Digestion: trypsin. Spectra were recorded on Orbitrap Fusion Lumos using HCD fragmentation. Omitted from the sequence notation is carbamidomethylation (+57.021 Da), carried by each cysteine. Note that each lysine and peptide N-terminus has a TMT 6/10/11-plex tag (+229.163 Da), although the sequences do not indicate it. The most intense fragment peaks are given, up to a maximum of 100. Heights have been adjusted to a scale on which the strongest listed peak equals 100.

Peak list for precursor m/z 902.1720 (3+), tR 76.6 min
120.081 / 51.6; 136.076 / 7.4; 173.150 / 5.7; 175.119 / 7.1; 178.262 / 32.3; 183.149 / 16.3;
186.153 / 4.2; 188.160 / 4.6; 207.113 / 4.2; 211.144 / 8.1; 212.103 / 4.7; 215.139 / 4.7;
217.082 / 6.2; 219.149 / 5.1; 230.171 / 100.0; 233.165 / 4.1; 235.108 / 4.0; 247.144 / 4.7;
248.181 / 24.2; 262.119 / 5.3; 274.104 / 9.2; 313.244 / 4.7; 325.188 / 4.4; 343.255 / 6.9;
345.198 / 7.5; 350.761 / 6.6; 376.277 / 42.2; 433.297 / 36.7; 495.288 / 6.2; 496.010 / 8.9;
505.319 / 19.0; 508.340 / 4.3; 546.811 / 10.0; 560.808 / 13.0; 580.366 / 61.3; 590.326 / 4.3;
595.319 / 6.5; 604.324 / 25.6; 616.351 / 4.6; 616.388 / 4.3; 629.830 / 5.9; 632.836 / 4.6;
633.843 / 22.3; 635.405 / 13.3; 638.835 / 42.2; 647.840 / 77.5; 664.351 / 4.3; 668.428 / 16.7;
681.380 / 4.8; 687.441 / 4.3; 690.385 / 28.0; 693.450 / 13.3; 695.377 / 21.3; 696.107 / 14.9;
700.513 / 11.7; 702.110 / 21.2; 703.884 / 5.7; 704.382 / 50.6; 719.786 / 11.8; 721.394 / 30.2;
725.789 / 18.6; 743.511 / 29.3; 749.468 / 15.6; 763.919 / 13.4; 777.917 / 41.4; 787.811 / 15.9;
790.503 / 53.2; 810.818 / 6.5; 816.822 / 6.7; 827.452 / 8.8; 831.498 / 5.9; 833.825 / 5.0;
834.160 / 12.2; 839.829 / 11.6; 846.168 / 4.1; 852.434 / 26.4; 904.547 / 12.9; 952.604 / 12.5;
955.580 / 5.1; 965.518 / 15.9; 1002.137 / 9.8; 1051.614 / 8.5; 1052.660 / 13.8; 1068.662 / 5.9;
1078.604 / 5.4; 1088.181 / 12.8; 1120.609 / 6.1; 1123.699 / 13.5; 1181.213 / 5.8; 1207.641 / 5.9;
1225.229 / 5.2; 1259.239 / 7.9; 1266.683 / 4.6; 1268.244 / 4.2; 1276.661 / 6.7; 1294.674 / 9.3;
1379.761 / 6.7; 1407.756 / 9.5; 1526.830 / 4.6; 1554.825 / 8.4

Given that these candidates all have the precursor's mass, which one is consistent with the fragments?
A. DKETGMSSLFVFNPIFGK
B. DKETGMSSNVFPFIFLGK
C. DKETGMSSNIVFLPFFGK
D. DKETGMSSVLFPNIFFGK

(A)
Looking at matched b and y ions, we get 21 for A, 12 for B, 12 for C and 14 for D.

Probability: 99%
Peak assignments:
376.277  y1+
433.297  y2+
580.366  y3+
693.450  y4+
790.503  y5+
904.547  y6+
1051.614  y7+
345.198  b1+
831.498  b3+
495.288  b5++
1120.609  b6+
560.808  b6++
1207.641  b7+
604.324  b7++
1294.674  b8+
647.840  b8++
1407.756  b9+
704.382  b9++
1554.825  b10+
777.917  b10++
827.452  b11++
595.319  b7-H2O++
1276.661  b8-H2O+
638.835  b8-H2O++
695.377  b9-H2O++
1266.683  a8+
1379.761  a9+
1526.830  a10+
183.149  internal PI-CO
211.144  internal PI
212.103  internal NP
219.149  internal FV-CO
247.144  internal FV
262.119  internal FN
325.188  internal NPI
120.081  imm F
230.171  intact tag